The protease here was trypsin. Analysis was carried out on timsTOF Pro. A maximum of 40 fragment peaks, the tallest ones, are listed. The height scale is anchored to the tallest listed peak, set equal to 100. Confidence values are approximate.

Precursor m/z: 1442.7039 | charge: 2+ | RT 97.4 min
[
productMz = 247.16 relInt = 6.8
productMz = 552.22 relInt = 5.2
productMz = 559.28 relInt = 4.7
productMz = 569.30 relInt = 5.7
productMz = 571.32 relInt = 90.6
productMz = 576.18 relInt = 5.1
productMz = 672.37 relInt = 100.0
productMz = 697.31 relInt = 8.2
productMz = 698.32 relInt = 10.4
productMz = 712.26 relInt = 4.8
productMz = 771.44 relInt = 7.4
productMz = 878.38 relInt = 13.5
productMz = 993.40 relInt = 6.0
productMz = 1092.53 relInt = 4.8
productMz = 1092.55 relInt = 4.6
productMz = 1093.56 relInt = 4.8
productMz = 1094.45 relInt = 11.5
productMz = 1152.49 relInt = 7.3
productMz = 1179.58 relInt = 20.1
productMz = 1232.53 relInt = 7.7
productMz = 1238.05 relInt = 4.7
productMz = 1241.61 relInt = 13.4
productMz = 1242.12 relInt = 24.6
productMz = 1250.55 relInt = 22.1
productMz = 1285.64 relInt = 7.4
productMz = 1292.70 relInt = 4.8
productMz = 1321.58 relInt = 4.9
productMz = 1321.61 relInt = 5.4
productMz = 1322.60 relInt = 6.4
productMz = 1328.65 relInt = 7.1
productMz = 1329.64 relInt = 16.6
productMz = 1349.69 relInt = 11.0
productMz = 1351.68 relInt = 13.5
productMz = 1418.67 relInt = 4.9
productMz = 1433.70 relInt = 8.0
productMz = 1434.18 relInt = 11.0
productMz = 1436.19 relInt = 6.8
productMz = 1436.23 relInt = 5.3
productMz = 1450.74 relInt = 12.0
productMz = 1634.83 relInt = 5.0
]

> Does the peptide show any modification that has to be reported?
Yes, the following: propionamide on C19.

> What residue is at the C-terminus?
Arginine (R)

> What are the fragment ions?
[(571.32, "y5"), (672.37, "y6 +T"), (771.44, "y7 +V"), (1092.55, "y9 +C(pam)F"), (1179.58, "y10 +S"), (1349.69, "y12 +GL"), (1450.74, "y13 +T"), (1634.83, "y15 +AL"), (1241.61, "y23++"), (1328.65, "y25++ +SS"), (878.38, "b8"), (993.40, "b9 +D"), (1094.45, "b10 +T"), (1250.55, "b12 +GV"), (1321.58, "b13 +A"), (697.31, "b7-H2O"), (1232.53, "b12-H2O"), (1433.70, "prec-H2O++"), (1434.18, "prec-NH3++"), (1093.56, "y9 isotope"), (1242.12, "y23++ isotope")]

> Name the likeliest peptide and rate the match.
DLSSPSQYDTGVALTGLSC(pam)FVTPDLAR
Certainty: 99%

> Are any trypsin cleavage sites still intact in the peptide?
There are none.